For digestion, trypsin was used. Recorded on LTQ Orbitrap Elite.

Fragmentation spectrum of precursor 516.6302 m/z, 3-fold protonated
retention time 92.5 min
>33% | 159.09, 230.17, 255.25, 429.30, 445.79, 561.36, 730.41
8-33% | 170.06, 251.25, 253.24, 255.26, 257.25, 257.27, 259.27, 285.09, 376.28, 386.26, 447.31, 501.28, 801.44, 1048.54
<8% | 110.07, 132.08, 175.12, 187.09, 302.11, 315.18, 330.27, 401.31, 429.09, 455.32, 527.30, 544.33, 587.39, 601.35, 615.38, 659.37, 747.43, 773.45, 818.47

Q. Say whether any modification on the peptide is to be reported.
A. Yes, the peptide has a TMT 6/10/11-plex tag on K2 and a TMT 6/10/11-plex tag on K9.

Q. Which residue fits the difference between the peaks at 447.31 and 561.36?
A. Gap: 114.05 | Match: asparagine (N) | Residue mass: 114.04

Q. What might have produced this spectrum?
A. AK(+229.16)WDAWNAK(+229.16)
Match confidence: 99%

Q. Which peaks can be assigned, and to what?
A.
- 376.28: y1
- 447.31: y2
- 561.36: y3
- 747.43: y4
- 818.47: y5
- 429.30: b2
- 615.38: b3
- 730.41: b4
- 801.44: b5
- 544.33: y3-NH3
- 401.31: a2
- 587.39: a3
- 773.45: a5
- 302.11: int WD
- 659.37: int K(+229.16)WD
- 159.09: imm. W
- 230.17: whole tag

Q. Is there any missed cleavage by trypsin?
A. 1 missed: after K2.

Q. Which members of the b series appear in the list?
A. b2, b3, b4 and b5.

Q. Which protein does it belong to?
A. Diazepam binding inhibitor, acyl-CoA binding protein (A0A3Q2GR28), residues 53 to 61.